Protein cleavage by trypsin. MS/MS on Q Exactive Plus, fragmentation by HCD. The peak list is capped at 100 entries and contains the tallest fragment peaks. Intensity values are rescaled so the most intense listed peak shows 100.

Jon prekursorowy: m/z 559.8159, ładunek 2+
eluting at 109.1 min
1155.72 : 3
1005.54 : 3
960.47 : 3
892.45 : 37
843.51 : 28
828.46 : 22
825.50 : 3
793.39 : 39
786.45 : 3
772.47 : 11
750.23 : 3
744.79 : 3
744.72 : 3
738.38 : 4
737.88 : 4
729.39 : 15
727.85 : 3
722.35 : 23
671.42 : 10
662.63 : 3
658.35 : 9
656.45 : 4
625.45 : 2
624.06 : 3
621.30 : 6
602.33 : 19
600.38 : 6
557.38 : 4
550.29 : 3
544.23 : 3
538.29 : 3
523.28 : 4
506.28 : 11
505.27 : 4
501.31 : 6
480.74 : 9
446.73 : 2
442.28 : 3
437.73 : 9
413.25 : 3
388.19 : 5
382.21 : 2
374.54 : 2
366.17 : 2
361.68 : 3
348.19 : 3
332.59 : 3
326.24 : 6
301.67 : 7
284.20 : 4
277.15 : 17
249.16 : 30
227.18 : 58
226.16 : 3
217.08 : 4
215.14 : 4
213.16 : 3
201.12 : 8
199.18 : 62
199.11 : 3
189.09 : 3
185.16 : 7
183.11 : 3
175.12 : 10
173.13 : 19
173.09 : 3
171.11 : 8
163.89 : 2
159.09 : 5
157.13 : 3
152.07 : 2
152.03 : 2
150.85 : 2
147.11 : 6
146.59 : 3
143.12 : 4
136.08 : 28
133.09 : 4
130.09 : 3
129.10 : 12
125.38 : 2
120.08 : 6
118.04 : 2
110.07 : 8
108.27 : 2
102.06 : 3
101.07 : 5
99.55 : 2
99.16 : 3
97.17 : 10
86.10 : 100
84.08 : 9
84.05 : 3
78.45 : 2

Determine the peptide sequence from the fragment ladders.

Precursor neutral mass is 1117.617 Da (m/z 559.8159, charge state 2+).

The y series is read from the C-terminus and starts from water plus a proton (19.018):
y1 175.12: +156.10 = R
y? 506.28: +331.16 = residues not identified by this step
y? 621.30: +115.02 = D
y? 722.35: +101.05 = T
y? 793.39: +71.04 = A
y? 892.45: +99.06 = V
y? 1005.54: +113.09 = L/I
Mass difference, last y ion to MH+: 113.08 = L/I

With a proton (1.007) as the starting point, the b ladder from the N-terminus reads:
b2 227.18: +226.17 = tentatively L/I + L/I
b3 326.24: +99.06 = V

Combined: LLVATD{331.16}R. These steps give only the mass of each gap. L = Leu or Ile.

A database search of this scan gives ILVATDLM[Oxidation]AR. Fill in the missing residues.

331.16: LM[Oxidation]A, 331.157 by calculation
Whole peptide: calculated 1117.617 Da, measured 1117.617.

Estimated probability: 99%
Ions assigned:
86.10,Imm-L/I
143.12,int(VA-28)
171.11,int(VA)
173.09,int(AT)
175.12,y1
185.16,int(LV-28)
189.09,int(TD-28)
199.18,a2
213.16,int(LV)
217.08,int(TD)
227.18,b2
284.20,int(LVA)
326.24,b3
361.68,y6^2+
388.19,y7-18^2+
437.73,y8-18^2+
442.28,y4-64
446.73,y8^2+
506.28,y4
621.30,y5
658.35,y6-64
722.35,y6
729.39,y7-64
793.39,y7
828.46,y8-64
892.45,y8
1005.54,y9
Further peaks fit a co-eluting peptide: YLATAVVINR [z=2] - b2 277.15, b3 348.19, y4 501.31, y5 600.38, y6 671.42, y7 772.47, y8 843.51